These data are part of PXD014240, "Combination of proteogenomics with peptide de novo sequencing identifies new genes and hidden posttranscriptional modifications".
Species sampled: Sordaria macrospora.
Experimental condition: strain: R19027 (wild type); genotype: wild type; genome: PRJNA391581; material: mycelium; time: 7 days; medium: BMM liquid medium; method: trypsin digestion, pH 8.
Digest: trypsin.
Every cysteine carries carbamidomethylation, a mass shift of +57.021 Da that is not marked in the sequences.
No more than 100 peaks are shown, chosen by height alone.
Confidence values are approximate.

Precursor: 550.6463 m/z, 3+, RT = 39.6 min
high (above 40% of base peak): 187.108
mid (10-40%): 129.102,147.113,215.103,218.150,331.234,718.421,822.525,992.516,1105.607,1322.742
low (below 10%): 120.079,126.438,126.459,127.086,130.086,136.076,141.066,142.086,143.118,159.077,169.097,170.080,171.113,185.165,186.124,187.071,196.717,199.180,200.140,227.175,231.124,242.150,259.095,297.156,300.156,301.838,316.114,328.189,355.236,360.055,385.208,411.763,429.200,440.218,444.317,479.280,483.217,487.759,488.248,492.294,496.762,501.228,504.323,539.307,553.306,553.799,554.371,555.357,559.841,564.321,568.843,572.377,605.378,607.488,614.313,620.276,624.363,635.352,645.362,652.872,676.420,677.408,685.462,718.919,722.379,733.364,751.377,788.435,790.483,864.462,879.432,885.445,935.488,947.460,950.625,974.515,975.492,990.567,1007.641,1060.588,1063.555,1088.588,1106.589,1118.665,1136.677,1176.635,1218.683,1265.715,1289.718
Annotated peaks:
mz,ion
147.11,y1
218.15,y2
331.23,y3
444.32,y4
572.38,y5
685.46,y6
822.53,y7
411.76,y7++
950.63,y8
1007.64,y9
504.32,y9++
1136.68,y10
568.84,y10++
1265.72,y11
1322.74,y12
718.42,y13++
479.28,y13+++
215.10,b2
328.19,b3
385.21,b4
129.10,y1-H2O
130.09,y1-NH3
200.14,y2-H2O
555.36,y5-NH3
1118.67,y10-H2O
559.84,y10-H2O++
624.36,y11-H2O++
652.87,y12-H2O++
947.46,b9-H2O
187.11,a2
143.12,int(LG-CO)
159.08,int(GE-CO)
171.11,int(LG)
186.12,int(GK)
187.07,int(GE)
199.18,int(II-CO)
227.18,int(II)
242.15,int(IQ)
259.10,int(EE)
300.16,int(LGE)
316.11,int(GEE)
355.24,int(IQI)
429.20,int(LGEE)
492.29,int(HIQI)
718.92,y13++ isotope
Proposed peptide: DVLGEEGKHIQIIAK 99%
PTMs: none
Elemental formula: C73H124N20O23
Monoisotopic mass: 1648.9148 Da
Mass error: +1.4 ppm
Matched intensity: 73%
Bonds covered: 13 of 14
Protein match: Pyruvate kinase (SMACR_04927, A0A8S8ZME6)
Protein's organism: Sordaria macrospora
Precursor neutral mass: 1648.917 Da
Order not fixed by the main ion series: D1-V2